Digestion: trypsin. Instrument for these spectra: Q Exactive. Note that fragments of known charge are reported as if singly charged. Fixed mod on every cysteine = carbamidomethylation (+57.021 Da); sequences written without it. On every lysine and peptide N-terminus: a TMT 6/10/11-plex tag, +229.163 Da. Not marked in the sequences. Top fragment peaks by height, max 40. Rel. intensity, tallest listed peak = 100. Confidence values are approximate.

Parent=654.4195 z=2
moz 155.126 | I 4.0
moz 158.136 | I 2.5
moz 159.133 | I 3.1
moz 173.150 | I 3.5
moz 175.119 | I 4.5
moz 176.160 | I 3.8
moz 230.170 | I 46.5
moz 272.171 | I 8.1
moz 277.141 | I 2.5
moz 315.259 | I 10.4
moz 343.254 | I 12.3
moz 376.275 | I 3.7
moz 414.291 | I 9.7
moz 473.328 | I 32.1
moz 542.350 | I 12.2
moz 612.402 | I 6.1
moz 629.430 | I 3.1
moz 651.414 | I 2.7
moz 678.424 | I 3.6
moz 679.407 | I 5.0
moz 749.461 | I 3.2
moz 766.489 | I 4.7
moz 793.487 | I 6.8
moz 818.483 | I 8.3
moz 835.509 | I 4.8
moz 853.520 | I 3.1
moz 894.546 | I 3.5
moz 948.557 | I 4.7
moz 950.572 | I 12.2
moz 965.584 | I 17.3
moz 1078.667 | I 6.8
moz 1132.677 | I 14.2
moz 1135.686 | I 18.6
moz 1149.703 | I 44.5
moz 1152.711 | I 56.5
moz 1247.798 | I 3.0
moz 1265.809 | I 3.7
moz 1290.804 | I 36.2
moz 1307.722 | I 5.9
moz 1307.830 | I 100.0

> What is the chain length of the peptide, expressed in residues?
Peptide length = 7 residues.

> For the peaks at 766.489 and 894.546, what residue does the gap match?
Gap: 128.057 | Match: glutamine (Q) | Residue mass: 128.059

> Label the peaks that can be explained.
376.28 is y(1) +K, 473.33 is y(2) +P, 629.43 is y(3) +R, 766.49 is y(4) +H, 894.55 is y(5) +Q, 965.58 is y(6) +A, 343.25 is b(1) +I, 414.29 is b(2) +A, 542.35 is b(3) +Q, 679.41 is b(4) +H, 835.51 is b(5) +R, 612.40 is y(3)-NH3, 749.46 is y(4)-NH3, 948.56 is y(6)-NH3, 818.48 is b(5)-NH3, 315.26 is a(1), 651.41 is a(4), 1307.83 is precursor, 230.17 is whole tag

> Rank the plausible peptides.
IAQHRPK (high, 99%)

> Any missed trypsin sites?
No missed cleavages.

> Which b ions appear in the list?
b1, b2, b3, b4 and b5.